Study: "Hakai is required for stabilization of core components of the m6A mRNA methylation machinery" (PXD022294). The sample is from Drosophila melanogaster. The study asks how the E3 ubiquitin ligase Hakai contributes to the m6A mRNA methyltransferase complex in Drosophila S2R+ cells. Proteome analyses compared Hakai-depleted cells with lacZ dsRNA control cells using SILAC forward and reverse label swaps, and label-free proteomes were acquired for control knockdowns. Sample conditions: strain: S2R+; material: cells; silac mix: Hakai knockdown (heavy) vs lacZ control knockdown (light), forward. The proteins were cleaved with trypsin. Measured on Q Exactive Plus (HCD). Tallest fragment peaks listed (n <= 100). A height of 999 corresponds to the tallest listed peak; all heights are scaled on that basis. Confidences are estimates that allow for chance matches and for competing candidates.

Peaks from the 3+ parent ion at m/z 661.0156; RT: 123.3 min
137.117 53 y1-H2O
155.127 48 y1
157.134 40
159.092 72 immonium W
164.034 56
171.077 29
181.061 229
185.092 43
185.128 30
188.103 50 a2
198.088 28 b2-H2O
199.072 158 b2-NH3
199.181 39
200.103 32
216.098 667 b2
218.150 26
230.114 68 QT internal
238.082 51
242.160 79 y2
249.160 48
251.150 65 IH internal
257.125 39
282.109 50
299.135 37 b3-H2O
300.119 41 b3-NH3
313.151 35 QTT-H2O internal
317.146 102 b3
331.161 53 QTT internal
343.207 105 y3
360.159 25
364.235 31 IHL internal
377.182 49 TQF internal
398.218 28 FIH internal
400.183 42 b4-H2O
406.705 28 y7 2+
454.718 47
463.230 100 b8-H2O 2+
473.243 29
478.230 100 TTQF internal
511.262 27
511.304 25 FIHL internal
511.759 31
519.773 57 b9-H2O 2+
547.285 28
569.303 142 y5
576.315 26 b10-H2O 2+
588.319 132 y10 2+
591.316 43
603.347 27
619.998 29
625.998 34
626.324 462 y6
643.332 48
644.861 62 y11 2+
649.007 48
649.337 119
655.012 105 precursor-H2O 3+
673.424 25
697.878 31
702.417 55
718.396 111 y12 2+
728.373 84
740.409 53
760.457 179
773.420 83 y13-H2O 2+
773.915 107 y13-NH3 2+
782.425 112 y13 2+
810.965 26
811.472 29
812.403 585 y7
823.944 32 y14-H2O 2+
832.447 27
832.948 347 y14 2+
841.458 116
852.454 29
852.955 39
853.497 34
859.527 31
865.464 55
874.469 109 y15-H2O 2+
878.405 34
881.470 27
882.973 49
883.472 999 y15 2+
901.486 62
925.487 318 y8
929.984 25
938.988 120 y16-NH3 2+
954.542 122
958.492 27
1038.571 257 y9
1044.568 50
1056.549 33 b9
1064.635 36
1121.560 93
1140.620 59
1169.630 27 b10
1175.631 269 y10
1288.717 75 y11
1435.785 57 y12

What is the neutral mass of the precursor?
M = (m/z − 1.00728) × 3 = 1980.025 Da.

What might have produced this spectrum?
SQTTQFIHLIWGPETSK[Label:13C(6)15N(2)]
ID confidence: near certain, 99%

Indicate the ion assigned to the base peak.
The peak at m/z 883.472 is assigned to y15 2+, which represents the last 15 residues (TTQFIHLIWGPETSK), charge 2+.

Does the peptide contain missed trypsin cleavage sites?
It has none.

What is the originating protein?
Lysosome-associated membrane glycoprotein 5 (Lamp1, Q8SZP0), residues 155 to 171; the same sequence is also encoded elsewhere (other genes: 1).

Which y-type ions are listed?
y1, y2, y3, y5, y6, y7, y8, y9, y10, y11, y12, y13, y14 and y15.